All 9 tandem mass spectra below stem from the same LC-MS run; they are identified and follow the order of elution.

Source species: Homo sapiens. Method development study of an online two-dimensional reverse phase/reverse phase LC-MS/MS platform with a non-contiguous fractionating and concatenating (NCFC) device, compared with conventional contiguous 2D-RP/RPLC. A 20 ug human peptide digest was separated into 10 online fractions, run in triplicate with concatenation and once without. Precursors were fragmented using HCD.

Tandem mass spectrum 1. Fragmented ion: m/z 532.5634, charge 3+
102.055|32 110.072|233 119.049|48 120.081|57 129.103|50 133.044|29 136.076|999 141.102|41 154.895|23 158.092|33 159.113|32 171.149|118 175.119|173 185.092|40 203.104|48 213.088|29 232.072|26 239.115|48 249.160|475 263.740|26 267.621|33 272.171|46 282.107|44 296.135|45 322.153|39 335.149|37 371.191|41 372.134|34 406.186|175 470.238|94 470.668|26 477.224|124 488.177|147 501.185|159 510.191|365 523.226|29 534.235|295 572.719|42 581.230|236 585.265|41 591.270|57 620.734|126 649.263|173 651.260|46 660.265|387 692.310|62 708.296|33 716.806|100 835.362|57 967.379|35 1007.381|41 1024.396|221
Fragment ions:
- 136.08: Y immonium
- 249.16: a2
- 660.27: y12++
- 581.23: y10++
- 110.07: H immonium
- 1024.40: y9
- 406.19: y3
- 175.12: y1
- 477.22: y4
- 716.81: y13++
- 692.31: y6
- 591.27: y5
- 239.12: y4++
- 651.26: y12-H2O++
- 296.14: y5++
- 572.72: y10-NH3++
- 1007.38: y9-NH3
- 335.15: y2
- 967.38: y8
- 158.09: y1-NH3
- 708.30: y13-NH3++
- 133.04: C(cam) immonium
Peptide matches:
* YIGTHGC(+57.02)DTNAAC(+57.02)R - confident, 99%
Elemental formula: C63H98N22O23S2
Share of listed intensity explained: 61%
Observed mass: 1594.668 Da

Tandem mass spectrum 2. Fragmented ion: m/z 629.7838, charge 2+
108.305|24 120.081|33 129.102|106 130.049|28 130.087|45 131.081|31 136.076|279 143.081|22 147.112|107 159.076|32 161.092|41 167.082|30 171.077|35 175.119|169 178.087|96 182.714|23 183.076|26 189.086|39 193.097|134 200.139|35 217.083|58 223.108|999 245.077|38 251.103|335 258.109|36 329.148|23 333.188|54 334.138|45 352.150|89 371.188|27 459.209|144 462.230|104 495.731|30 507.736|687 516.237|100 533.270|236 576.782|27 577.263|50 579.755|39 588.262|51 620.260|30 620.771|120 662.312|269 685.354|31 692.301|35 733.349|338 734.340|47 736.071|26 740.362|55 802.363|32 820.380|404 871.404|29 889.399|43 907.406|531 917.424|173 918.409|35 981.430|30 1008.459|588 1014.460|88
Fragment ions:
- 223.11: a2
- 1008.46: y10
- 907.41: y9
- 820.38: y8
- 733.35: y7
- 251.10: b2
- 136.08: Y immonium
- 662.31: y6
- 533.27: y5
- 175.12: y1
- 620.77: parent-H2O++
- 462.23: y4
- 516.24: y5-NH3
- 352.15: b3
- 333.19: y3
- 577.26: y11-H2O++
- 334.14: b3-H2O
- 889.40: y9-H2O
- 161.09: int(TS-CO)
- 189.09: int(TS)
- 171.08: int(TS-H2O)
- 159.08: int(SA)
- 802.36: y8-H2O
- 131.08: int(SA-CO)
- 495.73: y10-H2O++
Peptide matches:
* SYTSSAEAEASR - confident, 99%
Elemental formula: C50H79N15O23
Share of listed intensity explained: 67%
Observed mass: 1257.553 Da

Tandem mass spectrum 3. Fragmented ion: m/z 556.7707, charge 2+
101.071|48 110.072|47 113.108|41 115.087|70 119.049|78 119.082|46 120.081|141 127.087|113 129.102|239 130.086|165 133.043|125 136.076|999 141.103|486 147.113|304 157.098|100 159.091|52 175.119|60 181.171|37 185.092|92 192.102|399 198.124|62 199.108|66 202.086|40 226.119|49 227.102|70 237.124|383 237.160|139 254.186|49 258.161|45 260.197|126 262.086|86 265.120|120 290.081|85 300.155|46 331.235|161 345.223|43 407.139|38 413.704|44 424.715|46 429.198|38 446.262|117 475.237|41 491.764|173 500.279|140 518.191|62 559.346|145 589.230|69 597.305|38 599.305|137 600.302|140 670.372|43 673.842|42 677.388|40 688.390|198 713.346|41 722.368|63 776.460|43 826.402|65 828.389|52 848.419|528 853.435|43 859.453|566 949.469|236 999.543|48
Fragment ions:
- 136.08: Y immonium
- 848.42: y7
- 237.12: a2
- 147.11: y1
- 129.10: y1-H2O
- 949.47: y8
- 688.39: y6
- 130.09: y1-NH3
- 331.24: y3
- 559.35: y5
- 260.20: y2
- 133.04: C(cam) immonium
- 265.12: b2
- 446.26: y4
- 262.09: int(TC(+57.02))
- 290.08: int(C(+57.02)E)
- 518.19: int(C(+57.02)EID)
- 300.16: int(IDA)
- 424.72: y7++
- 670.37: y6-H2O
- 475.24: y8++
- 429.20: int(EIDA)
- 407.14: b3-H2O
Peptide matches:
* YTC(+57.02)EIDALK - confident, 99%
Elemental formula: C48H77N11O17S
Share of listed intensity explained: 51%
Observed mass: 1111.527 Da

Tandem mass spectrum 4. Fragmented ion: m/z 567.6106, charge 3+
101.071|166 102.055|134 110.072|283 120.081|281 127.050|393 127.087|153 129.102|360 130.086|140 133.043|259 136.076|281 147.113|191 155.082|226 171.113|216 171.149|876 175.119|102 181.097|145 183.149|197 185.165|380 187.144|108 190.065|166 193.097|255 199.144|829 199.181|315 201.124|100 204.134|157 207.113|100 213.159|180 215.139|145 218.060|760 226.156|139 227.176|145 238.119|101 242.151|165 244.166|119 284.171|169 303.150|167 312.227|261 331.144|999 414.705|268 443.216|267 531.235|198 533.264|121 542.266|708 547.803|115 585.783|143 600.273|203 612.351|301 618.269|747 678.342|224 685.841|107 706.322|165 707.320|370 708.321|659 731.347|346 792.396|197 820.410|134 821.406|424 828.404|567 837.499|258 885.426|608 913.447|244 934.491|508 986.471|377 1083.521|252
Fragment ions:
- 331.14: b3
- 218.06: b2
- 618.27: y5
- 542.27: y10++
- 885.43: y8
- 828.40: y7
- 986.47: y9
- 129.10: y1-H2O
- 731.35: y6
- 199.18: int(LL-CO)
- 110.07: H immonium
- 414.71: y7++
- 443.22: y8++
- 133.04: a1
- 1083.52: y10
- 155.08: int(GP)
- 171.11: int(GL)
- 531.24: y4
- 147.11: y1
- 284.17: y2
- 303.15: a3
- 190.07: a2
- 127.09: int(GP-CO)
- 227.18: int(LL)
- 585.78: y11++
- 130.09: y1-NH3
- 533.26: y10-H2O++
- 685.84: y13++
- 201.12: int(LS)
Peptide matches:
* C(+57.02)GLLSSPTGPLSSC(+57.02)HK - confident, 99%
Elemental formula: C70H117N21O24S2
Share of listed intensity explained: 50%
Observed mass: 1699.810 Da

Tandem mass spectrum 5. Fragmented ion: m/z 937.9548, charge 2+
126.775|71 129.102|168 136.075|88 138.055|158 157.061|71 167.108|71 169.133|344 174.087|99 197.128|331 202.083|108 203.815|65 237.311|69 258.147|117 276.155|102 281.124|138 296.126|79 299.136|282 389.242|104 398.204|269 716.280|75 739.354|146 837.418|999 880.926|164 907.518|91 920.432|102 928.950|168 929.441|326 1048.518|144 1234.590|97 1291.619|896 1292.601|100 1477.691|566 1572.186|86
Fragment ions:
- 837.42: y14++
- 1291.62: y11
- 1477.69: y12
- 169.13: int(PV-CO)
- 197.13: int(PV)
- 929.44: parent-NH3++
- 299.14: b3
- 398.20: b4
- 928.95: parent-H2O++
- 129.10: y1-H2O
- 880.93: y15++
- 739.35: y12++
- 1048.52: y8
- 281.12: b3-H2O
- 258.15: y2-H2O
- 202.08: b2
- 389.24: y3
- 276.16: y2
- 920.43: y7
- 174.09: a2
- 1234.59: y10
Peptide matches:
* NSPVWGADKC(+57.02)EELLEK - confident, 99%
Elemental formula: C81H127N21O28S
Share of listed intensity explained: 85%
Observed mass: 1873.895 Da

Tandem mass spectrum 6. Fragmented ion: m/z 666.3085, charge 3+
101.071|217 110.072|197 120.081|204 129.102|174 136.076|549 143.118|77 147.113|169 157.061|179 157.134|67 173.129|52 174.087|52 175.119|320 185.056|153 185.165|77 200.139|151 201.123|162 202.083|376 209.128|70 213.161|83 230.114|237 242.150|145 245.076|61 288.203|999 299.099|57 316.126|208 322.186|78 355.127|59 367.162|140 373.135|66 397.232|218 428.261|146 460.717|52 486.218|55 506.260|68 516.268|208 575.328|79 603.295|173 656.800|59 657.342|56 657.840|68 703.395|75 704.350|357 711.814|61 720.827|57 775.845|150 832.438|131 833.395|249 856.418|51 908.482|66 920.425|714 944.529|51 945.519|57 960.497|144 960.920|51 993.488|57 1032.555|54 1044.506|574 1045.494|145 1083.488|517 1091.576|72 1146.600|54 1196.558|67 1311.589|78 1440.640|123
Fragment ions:
- 920.43: y8
- 136.08: Y immonium
- 1083.49: y9
- 202.08: b2
- 704.35: y6
- 175.12: y1
- 833.40: y7
- 101.07: Q immonium
- 316.13: b3
- 516.27: y4
- 120.08: F immonium
- 110.07: H immonium
- 603.30: y5
- 185.06: b2-NH3
- 775.85: y13-H2O++
- 242.15: int(LQ)
- 1440.64: y12
- 322.19: y2
- 1311.59: y11
- 373.14: int(QED)
- 711.81: y12-H2O++
- 245.08: int(ED)
- 355.13: int(QED-H2O)
- 299.10: b3-NH3
- 720.83: y12++
- 486.22: int(LQED)
- 460.72: y8++
- 174.09: a2
Peptide matches:
* SNNLQEDIYSETSGHFR - confident, 99%
Elemental formula: C84H125N25O32
Share of listed intensity explained: 53%
Observed mass: 1995.904 Da

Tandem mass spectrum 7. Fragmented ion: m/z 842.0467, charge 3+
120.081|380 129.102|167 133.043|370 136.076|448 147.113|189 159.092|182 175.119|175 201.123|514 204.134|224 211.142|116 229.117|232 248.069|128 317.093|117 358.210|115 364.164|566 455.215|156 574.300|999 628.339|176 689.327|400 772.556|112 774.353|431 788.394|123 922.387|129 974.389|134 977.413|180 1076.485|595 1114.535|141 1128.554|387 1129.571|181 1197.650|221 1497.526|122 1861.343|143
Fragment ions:
- 574.30: y5
- 1076.49: y9
- 364.16: y3
- 201.12: int(SL)
- 774.35: y13++
- 689.33: y6
- 133.04: a1
- 204.13: y2
- 147.11: y1
- 159.09: W immonium
- 977.41: b10
- 129.10: y1-H2O
- 248.07: b2
- 788.39: y7
- 317.09: b3-H2O
- 211.14: int(PI)
Peptide matches:
* C(+57.02)SSLGAAWGSPC(+57.02)TLC(+57.02)QVDPIC(+57.02)GK - fairly confident, 90%
Elemental formula: C104H166N30O35S4
Share of listed intensity explained: 62%
Observed mass: 2523.118 Da

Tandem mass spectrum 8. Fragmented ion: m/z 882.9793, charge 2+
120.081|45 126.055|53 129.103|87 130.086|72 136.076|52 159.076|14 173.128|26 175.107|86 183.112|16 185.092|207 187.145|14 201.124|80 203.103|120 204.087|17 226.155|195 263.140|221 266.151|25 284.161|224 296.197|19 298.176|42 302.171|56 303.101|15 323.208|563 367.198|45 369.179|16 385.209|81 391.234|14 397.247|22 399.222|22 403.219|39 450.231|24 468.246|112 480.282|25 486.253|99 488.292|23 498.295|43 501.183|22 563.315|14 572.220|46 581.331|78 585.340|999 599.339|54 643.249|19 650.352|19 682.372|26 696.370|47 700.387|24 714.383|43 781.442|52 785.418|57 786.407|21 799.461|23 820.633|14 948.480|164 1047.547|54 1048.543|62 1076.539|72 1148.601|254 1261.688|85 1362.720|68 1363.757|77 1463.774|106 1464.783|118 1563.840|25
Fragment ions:
- 585.34: y5
- 323.21: int(PPK)
- 1148.60: y10
- 284.16: b3-H2O
- 263.14: y2
- 185.09: b2-H2O
- 226.16: int(PK)
- 948.48: y8
- 203.10: b2
- 1464.78: y13 13C
- 1463.77: y13
- 486.25: b5-H2O
- 175.11: a2
- 1261.69: y11
- 385.21: b4-H2O
- 201.12: int(TV)
- 1362.72: y12
- 1048.54: y9 13C
- 785.42: y7
- 302.17: b3
- 1047.55: y9
- 599.34: b6-H2O
- 136.08: Y immonium
- 696.37: y6-H2O
- 120.08: F immonium
- 714.38: y6
- 403.22: b4
- 173.13: int(TV-CO)
- 700.39: b7-H2O
- 488.29: y4
- 799.46: b8-H2O
- 183.11: int(TV-H2O)
- 391.23: y3
Peptide matches:
* TTVTTITVYAEPPKPF - confident, 99%
Elemental formula: C83H129N17O25
Share of listed intensity explained: 79%
Observed mass: 1763.944 Da

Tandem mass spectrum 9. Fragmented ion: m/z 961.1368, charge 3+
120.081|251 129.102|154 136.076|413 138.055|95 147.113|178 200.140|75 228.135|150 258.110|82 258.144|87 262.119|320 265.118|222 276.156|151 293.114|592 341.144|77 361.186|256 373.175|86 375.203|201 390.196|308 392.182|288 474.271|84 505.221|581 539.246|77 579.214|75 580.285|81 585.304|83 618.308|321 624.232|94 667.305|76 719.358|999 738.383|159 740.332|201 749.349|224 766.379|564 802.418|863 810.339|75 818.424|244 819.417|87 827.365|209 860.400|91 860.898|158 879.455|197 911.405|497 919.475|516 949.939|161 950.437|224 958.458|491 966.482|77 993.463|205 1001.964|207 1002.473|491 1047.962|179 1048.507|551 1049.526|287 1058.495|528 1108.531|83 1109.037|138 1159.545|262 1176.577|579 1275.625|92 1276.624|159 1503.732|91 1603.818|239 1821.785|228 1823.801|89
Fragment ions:
- 719.36: y6
- 293.11: b2
- 505.22: y4
- 1176.58: y10
- 766.38: b6
- 1048.51: y9
- 1058.50: y20++
- 919.48: y8
- 958.46: y18++
- 1002.47: y19++ 13C
- 136.08: Y immonium
- 618.31: y5
- 262.12: int(FN)
- 390.20: y3
- 392.18: b3
- 1049.53: y20-H2O++
- 1159.55: y10-NH3
- 361.19: int(VFN)
- 120.08: F immonium
- 818.42: y7
- 749.35: b6-NH3
- 950.44: y18-NH3++ 13C
- 265.12: a2
- 1001.96: y19++
- 993.46: y19-NH3++
- 375.20: int(FNI)
- 879.46: b7
- 147.11: y1
- 949.94: y18-NH3++
- 738.38: a6
- 129.10: y1-H2O
- 276.16: y2
- 228.14: int(NI)
- 1275.63: y11
- 1503.73: y14
- 258.14: y2-H2O
- 373.18: y3-NH3
- 474.27: int(VFNI)
- 258.11: int(QE)
- 580.29: y10-NH3++
- 539.25: b4
- 966.48: b8
- 200.14: int(NI-CO)
Peptide matches:
* YEVFNIISPSNNGGNVQETVTIDNEK - confident, 99%
Elemental formula: C124H193N33O46
Share of listed intensity explained: 76%
Observed mass: 2880.389 Da